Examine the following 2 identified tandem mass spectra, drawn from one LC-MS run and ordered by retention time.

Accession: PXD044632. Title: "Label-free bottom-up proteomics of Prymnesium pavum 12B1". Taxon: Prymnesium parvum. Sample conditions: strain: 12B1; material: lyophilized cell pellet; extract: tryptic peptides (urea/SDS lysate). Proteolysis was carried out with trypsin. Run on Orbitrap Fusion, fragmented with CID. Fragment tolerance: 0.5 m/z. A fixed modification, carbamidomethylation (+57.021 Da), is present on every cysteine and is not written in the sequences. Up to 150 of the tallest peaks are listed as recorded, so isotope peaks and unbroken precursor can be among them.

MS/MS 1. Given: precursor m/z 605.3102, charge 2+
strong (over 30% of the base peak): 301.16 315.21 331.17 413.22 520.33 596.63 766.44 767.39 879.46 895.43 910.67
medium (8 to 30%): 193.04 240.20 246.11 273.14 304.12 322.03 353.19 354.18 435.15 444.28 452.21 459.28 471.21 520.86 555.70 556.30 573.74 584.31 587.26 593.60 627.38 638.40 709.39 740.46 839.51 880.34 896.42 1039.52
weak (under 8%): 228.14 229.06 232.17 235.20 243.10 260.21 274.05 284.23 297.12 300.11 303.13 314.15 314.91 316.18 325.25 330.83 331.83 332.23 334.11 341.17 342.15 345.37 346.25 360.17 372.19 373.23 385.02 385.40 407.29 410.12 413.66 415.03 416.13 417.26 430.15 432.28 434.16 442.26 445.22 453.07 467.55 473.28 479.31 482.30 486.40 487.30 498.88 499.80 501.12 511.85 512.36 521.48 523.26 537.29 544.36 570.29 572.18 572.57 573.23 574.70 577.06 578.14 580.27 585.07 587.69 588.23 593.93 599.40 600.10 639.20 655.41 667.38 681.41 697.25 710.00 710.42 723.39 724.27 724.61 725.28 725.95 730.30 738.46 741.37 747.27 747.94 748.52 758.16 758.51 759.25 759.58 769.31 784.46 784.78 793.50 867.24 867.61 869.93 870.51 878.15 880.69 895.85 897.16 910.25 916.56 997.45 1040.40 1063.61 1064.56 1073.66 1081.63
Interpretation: VACIGAWHPAK
Estimated probability: 99%
Monoisotopic mass: 1208.6124 Da | Protein: 60S ribosomal protein L3 (AB1Y20_021174, A0AB34JLI9) | Position in protein: 249-259 | Order taken from the database: P9-A10
Annotated peaks:
y3: 315.21
y4: 452.21
y5: 638.40
y6: 709.39
y7: 766.44
y8: 879.46
y9: 1039.52
y9^2: 520.33
y10^2: 555.70
b3: 331.17
b4: 444.28
b8: 895.43
b10: 1063.61
y4-17: 435.15
b7-18: 740.46
a3: 303.13
p-18^2: 596.63
b4 M+1: 445.22
y4 M+1: 453.07
b7-18 M+1: 741.37
y7 M+1: 767.39
y8 M+1: 880.34
y9 M+1: 1040.40
b10 M+1: 1064.56

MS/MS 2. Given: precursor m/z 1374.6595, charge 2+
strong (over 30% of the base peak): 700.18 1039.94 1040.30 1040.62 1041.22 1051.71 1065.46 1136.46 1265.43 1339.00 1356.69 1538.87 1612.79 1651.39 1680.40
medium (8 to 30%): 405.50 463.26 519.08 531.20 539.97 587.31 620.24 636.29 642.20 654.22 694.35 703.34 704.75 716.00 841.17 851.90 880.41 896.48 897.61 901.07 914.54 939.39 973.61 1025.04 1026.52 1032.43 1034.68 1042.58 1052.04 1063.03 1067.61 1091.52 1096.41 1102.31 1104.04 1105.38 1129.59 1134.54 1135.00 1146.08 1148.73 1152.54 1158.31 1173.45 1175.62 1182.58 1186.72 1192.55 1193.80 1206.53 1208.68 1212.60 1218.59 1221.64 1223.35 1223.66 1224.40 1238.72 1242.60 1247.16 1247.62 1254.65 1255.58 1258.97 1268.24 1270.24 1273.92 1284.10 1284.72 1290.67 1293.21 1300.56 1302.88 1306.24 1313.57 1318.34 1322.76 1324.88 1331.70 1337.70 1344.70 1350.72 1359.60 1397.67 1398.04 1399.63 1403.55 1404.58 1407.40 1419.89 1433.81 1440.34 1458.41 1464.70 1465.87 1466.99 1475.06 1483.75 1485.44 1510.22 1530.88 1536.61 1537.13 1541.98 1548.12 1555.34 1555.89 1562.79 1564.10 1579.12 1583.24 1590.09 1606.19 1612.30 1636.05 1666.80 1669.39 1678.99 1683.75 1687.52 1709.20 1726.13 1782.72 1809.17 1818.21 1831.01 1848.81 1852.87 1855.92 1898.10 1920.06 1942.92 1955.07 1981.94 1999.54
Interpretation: HTGPGVLSMANAGPGTNGSQFFLCTVK
Estimated probability: 90%
Monoisotopic mass: 2747.3160 Da | Protein: Peptidyl-prolyl cis-trans isomerase (AB1Y20_022362, A0AB34JIL1) | Position in protein: 99-125 | Order taken from the database: H1-M9, A10-N11, G15-T16, L23-K27
Annotated peaks:
y5: 620.24
y7: 914.54
y8: 1042.58
y9: 1129.59
y10: 1186.72
y11: 1300.56
y14: 1555.89
y15: 1612.79
y16: 1683.75
b9: 880.41
b11: 1065.46
b12: 1136.46
b14: 1290.67
b17: 1562.79
b21: 1981.94
y7-18: 896.48
b6-18: 531.20
b13-18: 1175.62